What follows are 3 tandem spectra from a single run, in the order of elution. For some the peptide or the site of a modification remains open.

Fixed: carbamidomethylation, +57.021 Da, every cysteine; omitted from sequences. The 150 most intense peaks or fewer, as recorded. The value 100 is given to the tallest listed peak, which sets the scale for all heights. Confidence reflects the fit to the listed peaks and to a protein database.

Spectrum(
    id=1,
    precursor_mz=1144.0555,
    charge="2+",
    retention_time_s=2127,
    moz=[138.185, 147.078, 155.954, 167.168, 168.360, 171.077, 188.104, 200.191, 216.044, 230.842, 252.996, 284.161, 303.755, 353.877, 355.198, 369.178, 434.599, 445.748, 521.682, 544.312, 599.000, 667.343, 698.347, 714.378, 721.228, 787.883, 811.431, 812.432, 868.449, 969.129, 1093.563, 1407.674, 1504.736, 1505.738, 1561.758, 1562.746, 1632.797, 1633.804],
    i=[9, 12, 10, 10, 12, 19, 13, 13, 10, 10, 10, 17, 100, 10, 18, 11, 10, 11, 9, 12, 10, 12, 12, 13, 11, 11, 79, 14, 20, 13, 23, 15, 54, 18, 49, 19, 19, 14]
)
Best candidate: GEGGAP(+15.99)GIAGPP(+15.99)GGSGPAGPP(+15.99)GP(+15.99)QGVK, 0.35
Observed mass: 2286.096 Da
Identified fragments:
| m/z | ion |
|---|---|
| 811.43 | y(8) |
| 1504.74 | y(17) |
| 1561.76 | y(18) |
| 1093.56 | y(12) |
| 868.45 | y(9) |
| 171.08 | internal P(+15.99)G |
| 1632.80 | y(19) |
| 1505.74 | y(17) M+1 |
| 355.20 | internal AP(+15.99)GI |
| 284.16 | internal P(+15.99)GI |
| 1407.67 | y(16) |
| 812.43 | y(8) M+1 |
| 1633.80 | y(19) M+1 |
| 714.38 | y(7) |
| 544.31 | y(5) |

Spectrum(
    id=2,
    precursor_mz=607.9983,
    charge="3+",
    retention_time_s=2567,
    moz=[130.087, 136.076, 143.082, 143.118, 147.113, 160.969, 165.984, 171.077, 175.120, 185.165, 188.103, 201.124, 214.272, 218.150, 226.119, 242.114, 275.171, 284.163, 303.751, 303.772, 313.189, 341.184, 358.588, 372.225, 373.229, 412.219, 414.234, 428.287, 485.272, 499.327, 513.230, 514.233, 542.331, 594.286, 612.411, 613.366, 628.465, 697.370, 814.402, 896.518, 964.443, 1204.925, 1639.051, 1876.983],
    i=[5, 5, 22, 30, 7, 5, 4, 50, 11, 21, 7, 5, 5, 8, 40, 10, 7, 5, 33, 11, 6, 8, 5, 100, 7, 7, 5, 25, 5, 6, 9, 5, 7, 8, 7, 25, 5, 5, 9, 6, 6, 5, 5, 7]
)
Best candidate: GLP(+15.99)GTP(+15.99)GAVGSP(+15.99)GIAGIPQK, 0.35
Observed mass: 1820.973 Da
Identified fragments:
| m/z | ion |
|---|---|
| 372.23 | y(3) |
| 143.12 | a(2) |
| 613.37 | y(6) |
| 242.11 | internal P(+15.99)GA |
| 513.23 | internal P(+15.99)GTP(+15.99)GA |
| 594.29 | b(7)-H2O |
| 341.18 | b(4) |
| 412.22 | internal P(+15.99)GIAG |
| 147.11 | y(1) |
| 373.23 | y(3) M+1 |
| 542.33 | y(5) |
| 275.17 | y(2) |
| 313.19 | a(4) |
| 896.52 | y(9) |
| 284.16 | b(3) |
| 130.09 | y(1)-NH3 |
| 514.23 | internal P(+15.99)GTP(+15.99)GA M+1 |

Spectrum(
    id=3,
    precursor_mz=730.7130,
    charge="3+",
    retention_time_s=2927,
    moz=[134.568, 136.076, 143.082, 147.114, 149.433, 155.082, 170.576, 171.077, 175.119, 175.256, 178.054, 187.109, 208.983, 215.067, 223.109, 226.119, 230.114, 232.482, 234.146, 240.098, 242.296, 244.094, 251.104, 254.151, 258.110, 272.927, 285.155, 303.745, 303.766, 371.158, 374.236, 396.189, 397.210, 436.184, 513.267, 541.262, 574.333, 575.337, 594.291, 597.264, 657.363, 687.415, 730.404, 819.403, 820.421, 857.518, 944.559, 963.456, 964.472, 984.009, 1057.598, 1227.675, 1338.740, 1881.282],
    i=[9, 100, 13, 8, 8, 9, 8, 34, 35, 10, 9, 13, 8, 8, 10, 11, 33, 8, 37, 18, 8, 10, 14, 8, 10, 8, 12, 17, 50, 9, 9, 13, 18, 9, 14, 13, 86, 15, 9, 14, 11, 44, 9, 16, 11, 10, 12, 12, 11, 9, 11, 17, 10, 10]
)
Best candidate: GSP(+15.99)GPQGPP(+15.99)GVP(+15.99)GP(+15.99)SGLIGITGAR, 0.35
Observed mass: 2189.117 Da
Identified fragments:
| m/z | ion |
|---|---|
| 574.33 | y(6) |
| 687.42 | y(7) |
| 175.12 | y(1) |
| 230.11 | a(3) |
| 240.10 | b(3)-H2O |
| 1227.68 | y(13) |
| 575.34 | y(6) M+1 |
| 597.26 | b(7) |
| 541.26 | internal P(+15.99)GP(+15.99)SGL |
| 396.19 | internal P(+15.99)GPQ |
| 944.56 | y(10) |
| 963.46 | b(11) |
| 1057.60 | y(11) |
| 258.11 | b(3) |
| 857.52 | y(9) |
| 371.16 | internal P(+15.99)GP(+15.99)S |

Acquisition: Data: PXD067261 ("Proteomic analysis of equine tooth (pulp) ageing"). The sample derives from Equus caballus. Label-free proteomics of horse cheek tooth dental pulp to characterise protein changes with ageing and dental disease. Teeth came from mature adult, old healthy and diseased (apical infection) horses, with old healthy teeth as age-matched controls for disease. Sample details: material: dental pulp of cheek tooth; extract: guanidine hydrochloride extract. The peptides come from proteins digested with trypsin. Mass spectrometer: Q Exactive HF.